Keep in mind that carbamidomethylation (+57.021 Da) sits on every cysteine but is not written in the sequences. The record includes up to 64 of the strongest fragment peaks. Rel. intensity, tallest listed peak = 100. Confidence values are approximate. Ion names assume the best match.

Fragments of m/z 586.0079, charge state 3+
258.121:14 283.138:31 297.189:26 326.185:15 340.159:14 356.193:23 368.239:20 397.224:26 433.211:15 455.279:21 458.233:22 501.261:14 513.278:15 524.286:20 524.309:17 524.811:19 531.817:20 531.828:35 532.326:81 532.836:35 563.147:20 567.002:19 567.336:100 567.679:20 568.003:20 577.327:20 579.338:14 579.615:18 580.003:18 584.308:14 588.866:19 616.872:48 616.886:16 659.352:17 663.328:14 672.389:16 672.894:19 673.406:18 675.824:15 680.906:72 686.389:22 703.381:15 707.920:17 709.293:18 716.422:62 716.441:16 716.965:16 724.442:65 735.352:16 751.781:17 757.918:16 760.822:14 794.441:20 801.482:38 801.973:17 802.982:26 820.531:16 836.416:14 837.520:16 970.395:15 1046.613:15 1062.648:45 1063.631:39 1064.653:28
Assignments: 724.442 = y6+ | 837.520 = y7+ | 1062.648 = y9+ | 531.828 = y9++ | 616.872 = y11++ | 680.906 = y12++ | 716.422 = y13++ | 801.482 = y15++ | 567.002 = y16+++ | 524.286 = b6+ | 672.389 = y12-NH3++ | 707.920 = y13-NH3++ | 580.003 = precursor-H2O+++ | 672.894 = y12-NH3++ isotope
Match: GPGLAQGLPQLHSLVLR (90%)
Precursor error: -7.8 ppm
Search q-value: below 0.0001
Protein: Leucine-rich repeat-containing protein 47 (LRRC47, Q8N1G4)
Residues: 67-83
Taxon: Homo sapiens
Neutral mass: 1755.002 Da
Termini: one end was not made by the enzyme
Stretches of unproven order: G3-L4, G7-L8, P9-Q10, H12-R17

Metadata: Species: Homo sapiens. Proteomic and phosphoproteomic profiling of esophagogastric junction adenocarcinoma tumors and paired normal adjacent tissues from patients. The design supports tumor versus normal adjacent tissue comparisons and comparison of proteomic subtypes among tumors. Sample details: material: esophagogastric junction tissue. The protease used was trypsin. The data come from autoflex.